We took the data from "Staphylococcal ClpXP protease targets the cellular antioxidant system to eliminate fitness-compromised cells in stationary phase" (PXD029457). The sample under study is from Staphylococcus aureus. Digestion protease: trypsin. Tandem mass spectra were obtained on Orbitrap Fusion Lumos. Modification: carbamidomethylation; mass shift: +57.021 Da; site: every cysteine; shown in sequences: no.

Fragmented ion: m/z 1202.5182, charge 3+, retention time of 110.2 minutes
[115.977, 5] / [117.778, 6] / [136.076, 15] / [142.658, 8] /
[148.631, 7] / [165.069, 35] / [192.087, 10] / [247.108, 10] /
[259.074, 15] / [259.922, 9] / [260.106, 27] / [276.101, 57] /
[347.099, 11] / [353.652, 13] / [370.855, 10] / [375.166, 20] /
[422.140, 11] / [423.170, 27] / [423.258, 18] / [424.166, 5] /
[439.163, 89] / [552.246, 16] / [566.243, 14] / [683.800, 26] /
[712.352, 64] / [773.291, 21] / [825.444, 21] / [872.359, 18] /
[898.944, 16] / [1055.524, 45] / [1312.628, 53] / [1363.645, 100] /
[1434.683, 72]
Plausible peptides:
1. M[Oxidation]QYLYADGDNHVFMDNESFEQTELSSDYLK [90%]
Theoretical neutral mass: 3604.5286 Da
Precursor mass error: +1.1 ppm
Share of listed intensity explained: 48%
Bond coverage: 8 of 29
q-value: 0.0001
Species: Staphylococcus aureus
Neutral mass: 3604.533 Da
Stretches of unproven order: M1-Q2, Y5-F19, E20-Q21, T22-E23, S25-D27, Y28-K30
Peak annotations:
ion	m/z
b3	439.163
y6	712.352
b2	276.101
y11	1312.628
y9	1055.524
y7	825.444
b3-CH4SO	375.166
y3	423.258
b4	552.246
Y immonium	136.076
b2-NH3	259.074
b3-NH3	422.140